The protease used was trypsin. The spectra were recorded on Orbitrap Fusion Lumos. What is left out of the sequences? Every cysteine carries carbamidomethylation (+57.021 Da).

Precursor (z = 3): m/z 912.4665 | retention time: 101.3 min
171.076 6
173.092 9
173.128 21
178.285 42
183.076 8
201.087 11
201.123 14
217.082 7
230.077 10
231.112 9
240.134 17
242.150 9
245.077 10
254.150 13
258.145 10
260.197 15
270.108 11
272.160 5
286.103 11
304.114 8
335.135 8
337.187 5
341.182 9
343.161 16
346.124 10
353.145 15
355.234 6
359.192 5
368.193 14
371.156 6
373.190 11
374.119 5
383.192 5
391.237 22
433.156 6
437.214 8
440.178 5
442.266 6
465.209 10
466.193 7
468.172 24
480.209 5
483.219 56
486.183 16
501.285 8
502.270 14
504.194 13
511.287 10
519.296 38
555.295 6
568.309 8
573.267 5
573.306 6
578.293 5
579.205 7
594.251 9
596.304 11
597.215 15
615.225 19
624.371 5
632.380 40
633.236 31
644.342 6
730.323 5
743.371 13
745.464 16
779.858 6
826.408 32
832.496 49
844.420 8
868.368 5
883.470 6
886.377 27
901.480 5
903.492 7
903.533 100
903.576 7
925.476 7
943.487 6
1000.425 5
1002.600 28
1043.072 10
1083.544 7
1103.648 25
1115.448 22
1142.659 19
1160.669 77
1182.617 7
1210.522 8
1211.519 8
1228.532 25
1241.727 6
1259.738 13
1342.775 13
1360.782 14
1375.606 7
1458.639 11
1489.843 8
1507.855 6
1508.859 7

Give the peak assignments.
260.20 y(2)
391.24 y(3)
519.30 y(4)
632.38 y(5)
745.46 y(6)
832.50 y(7)
903.53 y(8)
1002.60 y(9)
1103.65 y(10)
1160.67 y(11)
1259.74 y(12)
1360.78 y(13)
1507.86 y(14)
201.09 b(2)
504.19 b(5)
633.24 b(6)
886.38 b(9)
1000.43 b(10)
1115.45 b(11)
1228.53 b(12)
1375.61 b(13)
501.29 y(4)-18
502.27 y(4)-17
1142.66 y(11)-18
1241.73 y(12)-18
1342.78 y(13)-18
1489.84 y(14)-18
1043.07 y(20)-18^2
183.08 b(2)-18
270.11 b(3)-18
371.16 b(4)-18
486.18 b(5)-18
615.23 b(6)-18
868.37 b(9)-18
1210.52 b(12)-18
1458.64 b(14)-18
173.09 a(2)
173.13 TV-28 internal
201.12 TV internal
217.08 TD internal
230.08 ND internal
240.13 TVG-18 internal
242.15 LQ internal
245.08 DE internal
254.15 PGV internal
258.15 TVG internal
272.16 TVA internal
286.10 STD-18 internal
304.11 STD internal
343.16 NDL internal
346.12 TDE internal
355.23 ILQ internal
359.19 TVGT internal
368.19 PGVN internal
373.19 LQM internal
383.19 EPGV internal
433.16 STDE internal
442.27 SILQ internal
483.22 PGVND internal
596.30 PGVNDL internal
1211.52 b(12)-18 M+1
1508.86 y(14) M+1

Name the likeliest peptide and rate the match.
  EASTDEPGVNDLFTVGTVASILQMLK (confident)

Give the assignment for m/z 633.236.
m/z 633.236 corresponds to b(6), i.e. the first 6 residues (EASTDE), charge 1+.